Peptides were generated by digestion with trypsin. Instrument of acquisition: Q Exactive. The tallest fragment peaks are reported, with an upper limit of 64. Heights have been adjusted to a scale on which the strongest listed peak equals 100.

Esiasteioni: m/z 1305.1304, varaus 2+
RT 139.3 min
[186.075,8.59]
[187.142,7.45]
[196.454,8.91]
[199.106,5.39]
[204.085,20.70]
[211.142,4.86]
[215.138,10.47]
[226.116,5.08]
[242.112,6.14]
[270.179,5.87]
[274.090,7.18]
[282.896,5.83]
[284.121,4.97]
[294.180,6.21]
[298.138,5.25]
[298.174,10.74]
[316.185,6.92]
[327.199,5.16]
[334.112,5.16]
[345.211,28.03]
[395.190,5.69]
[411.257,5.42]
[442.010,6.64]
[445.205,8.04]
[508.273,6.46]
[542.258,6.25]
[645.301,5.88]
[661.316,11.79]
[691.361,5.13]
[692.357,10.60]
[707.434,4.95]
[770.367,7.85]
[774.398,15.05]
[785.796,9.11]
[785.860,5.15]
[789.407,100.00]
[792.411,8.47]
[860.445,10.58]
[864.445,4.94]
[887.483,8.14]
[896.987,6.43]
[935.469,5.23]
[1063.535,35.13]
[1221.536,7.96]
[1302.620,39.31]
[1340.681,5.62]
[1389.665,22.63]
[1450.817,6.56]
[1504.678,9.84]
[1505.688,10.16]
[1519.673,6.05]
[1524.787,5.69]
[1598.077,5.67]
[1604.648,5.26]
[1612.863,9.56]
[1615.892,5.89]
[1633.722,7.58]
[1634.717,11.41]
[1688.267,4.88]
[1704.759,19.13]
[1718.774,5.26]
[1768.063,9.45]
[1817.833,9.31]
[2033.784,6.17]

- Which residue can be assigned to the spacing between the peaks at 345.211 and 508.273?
  The interval measures 163.062 and matches tyrosine (Y), residue mass 163.063.

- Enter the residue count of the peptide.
  It has 26 residues.

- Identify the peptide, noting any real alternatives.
    TLTLTDFLAEDSPGGGSSAPPSYPTK, probability 0.99

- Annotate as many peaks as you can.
  187.142 → a2
199.106 → int PT
215.138 → b2
242.112 → int SPG
298.174 → b3-H2O
316.185 → b3
327.199 → y3-H2O
345.211 → y3
411.257 → b4-H2O
445.205 → int PPSY
508.273 → y4
542.258 → int PPSYP
692.357 → y6
774.398 → b7-H2O
789.407 → y7
792.411 → b7
860.445 → y8
887.483 → b8-H2O
1302.620 → y14
1389.665 → y15
1504.678 → y16
1505.688 → y16 isotope
1633.722 → y17
1634.717 → y17 isotope
1704.759 → y18
1817.833 → y19

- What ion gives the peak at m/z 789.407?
  For m/z 789.407, the assignment is y7: the last 7 residues (PPSYPTK), charge 1+.